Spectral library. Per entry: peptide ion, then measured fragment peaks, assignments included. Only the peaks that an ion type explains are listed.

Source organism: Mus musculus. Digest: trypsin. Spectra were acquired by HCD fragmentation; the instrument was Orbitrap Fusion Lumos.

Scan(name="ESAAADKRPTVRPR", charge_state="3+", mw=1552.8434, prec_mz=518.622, data=[(157.108,0.03,"y1-18"),(189.086,0.05,"a2"),(199.070,0.07,"b2-18"),(217.081,0.04,"b2"),(270.107,0.06,"b3-18"),(288.117,0.02,"b3"),(341.144,0.04,"b4-18"),(363.224,0.02,"y6(2+)"),(422.918,0.07,"y11(3+)"),(441.274,0.02,"y7(2+)"),(446.598,0.11,"y12(3+)"),(475.608,0.12,"y13(3+)"),(475.942,0.13,"y13(3+)+i"),(496.313,0.02,"y8-18(2+)"),(496.813,0.08,"y8-17(2+)"),(505.322,0.28,"y8(2+)"),(512.618,1.00,"precursor-18(3+)"),(554.324,0.05,"y9-17(2+)"),(562.836,0.07,"y9(2+)"),(589.347,0.02,"y10-18(2+)"),(589.842,0.04,"y10-17(2+)"),(598.355,0.15,"y10(2+)"),(624.870,0.02,"y11-18(2+)"),(625.362,0.06,"y11-17(2+)"),(633.873,0.18,"y11(2+)"),(660.385,0.05,"y12-18(2+)"),(669.392,0.18,"y12(2+)"),(690.370,0.03,"b13(2+)"),(704.398,0.02,"y13-17(2+)"),(712.909,0.09,"y13(2+)"),(725.446,0.04,"y6")])
Match confidence: 99%

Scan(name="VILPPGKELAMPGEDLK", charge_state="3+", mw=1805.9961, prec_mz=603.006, data=[(129.101,0.13,"y1-18"),(147.112,0.10,"y1"),(185.164,0.92,"a2"),(213.159,0.64,"b2"),(260.196,0.18,"y2"),(283.175,0.06,"internal-PGK"),(329.674,0.11,"y6(2+)"),(375.225,0.06,"y3"),(380.228,0.06,"internal-PPGK"),(399.151,0.16,"internal-PGED"),(512.233,0.05,"internal-PGEDL"),(561.283,0.05,"y5"),(658.341,0.48,"y6"),(692.862,0.24,"y13(2+)"),(732.377,0.08,"y14-18(2+)"),(732.867,0.12,"y14-17(2+)"),(741.388,1.00,"y14(2+)"),(789.389,0.14,"y7"),(797.931,0.08,"y15(2+)"),(860.423,0.11,"y8"),(1018.616,0.06,"b10"),(1384.726,0.07,"y13")])
Match confidence: 99%

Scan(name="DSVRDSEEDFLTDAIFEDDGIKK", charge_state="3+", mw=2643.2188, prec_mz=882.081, data=[(120.080,0.69,"immonium F"),(129.102,0.19,"y1-18"),(275.209,0.24,"y2"),(288.118,0.21,"internal-TDA"),(445.316,0.23,"y4"),(517.208,0.27,"b9(2+)"),(532.783,0.21,"y9(2+)"),(581.742,0.17,"b10-18(2+)"),(590.743,0.22,"b10(2+)"),(689.301,0.25,"b12-17(2+)"),(697.810,0.20,"b12(2+)"),(698.306,0.29,"b12(2+)+i"),(804.419,0.27,"y7"),(919.437,0.36,"y16-18(2+)"),(951.478,0.72,"y8"),(1033.406,1.00,"b9"),(1064.565,0.47,"y9"),(1135.601,0.26,"y10"),(1180.476,0.63,"b10"),(1351.659,0.26,"y12")])
Match confidence: 99%

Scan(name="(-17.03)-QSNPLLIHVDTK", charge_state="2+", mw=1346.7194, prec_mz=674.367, data=[(129.102,0.47,"y1-18"),(147.112,0.27,"y1"),(183.148,0.26,"internal-PL-28"),(211.143,0.15,"internal-PL"),(230.149,0.21,"y2-18"),(237.134,0.15,"internal-HV"),(248.160,0.95,"y2"),(295.104,0.18,"b3-18"),(313.114,0.61,"b3"),(324.229,0.13,"internal-PLL"),(352.162,0.24,"internal-HVD"),(363.187,0.20,"y3"),(364.235,0.16,"internal-LIH"),(382.172,0.46,"a4"),(410.167,0.74,"b4"),(462.256,0.30,"y4"),(465.243,0.11,"internal-IHVD"),(495.256,0.54,"a5"),(506.226,0.15,"b5-17"),(518.313,0.37,"y9(2+)"),(523.251,0.79,"b5"),(599.315,1.00,"y5"),(636.336,0.34,"b6"),(712.399,0.91,"y6"),(825.483,0.72,"y7"),(938.569,0.16,"y8"),(1035.617,0.20,"y9"),(1100.576,0.28,"b10")])
Match confidence: 99%